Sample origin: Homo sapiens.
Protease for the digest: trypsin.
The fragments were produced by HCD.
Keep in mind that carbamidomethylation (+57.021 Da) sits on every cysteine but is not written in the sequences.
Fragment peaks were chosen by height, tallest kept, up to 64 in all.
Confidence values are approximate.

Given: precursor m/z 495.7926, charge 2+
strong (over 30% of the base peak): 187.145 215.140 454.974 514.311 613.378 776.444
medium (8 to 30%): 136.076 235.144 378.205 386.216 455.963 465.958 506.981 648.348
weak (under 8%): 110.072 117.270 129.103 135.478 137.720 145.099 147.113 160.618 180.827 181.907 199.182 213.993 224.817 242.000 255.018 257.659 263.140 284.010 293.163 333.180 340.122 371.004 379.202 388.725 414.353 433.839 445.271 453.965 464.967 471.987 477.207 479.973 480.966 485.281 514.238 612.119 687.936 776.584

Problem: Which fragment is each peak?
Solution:
776.444 → y6+
514.311 → y4+
187.145 → a2+
215.140 → b2+
613.378 → y5+
136.076 → immonium Y
378.205 → b3+
235.144 → int YV-CO
388.725 → y6++
129.103 → y1-H2O+
257.659 → y4++
263.140 → int YV
147.113 → y1+
445.271 → y7++

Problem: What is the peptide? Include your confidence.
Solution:
#1 TLYVPNRK: 98%